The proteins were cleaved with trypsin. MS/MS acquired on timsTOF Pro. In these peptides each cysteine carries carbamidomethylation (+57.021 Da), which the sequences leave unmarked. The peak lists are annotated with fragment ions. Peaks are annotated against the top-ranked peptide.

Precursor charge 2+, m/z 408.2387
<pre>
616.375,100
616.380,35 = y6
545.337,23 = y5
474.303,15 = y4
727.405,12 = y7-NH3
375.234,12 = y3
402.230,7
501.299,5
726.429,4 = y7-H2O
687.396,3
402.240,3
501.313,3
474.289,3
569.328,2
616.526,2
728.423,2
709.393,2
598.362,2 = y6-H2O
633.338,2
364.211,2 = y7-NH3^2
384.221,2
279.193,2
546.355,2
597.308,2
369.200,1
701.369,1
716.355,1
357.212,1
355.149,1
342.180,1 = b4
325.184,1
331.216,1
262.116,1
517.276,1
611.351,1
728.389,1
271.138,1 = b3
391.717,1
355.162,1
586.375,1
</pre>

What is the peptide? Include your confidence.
{"AQAAVISR": "99%"}

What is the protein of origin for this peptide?
PspA/IM30 family protein (CA606_09635, A0A290MLC0), residues 150 to 157; the same sequence is also encoded elsewhere (other genes: 1).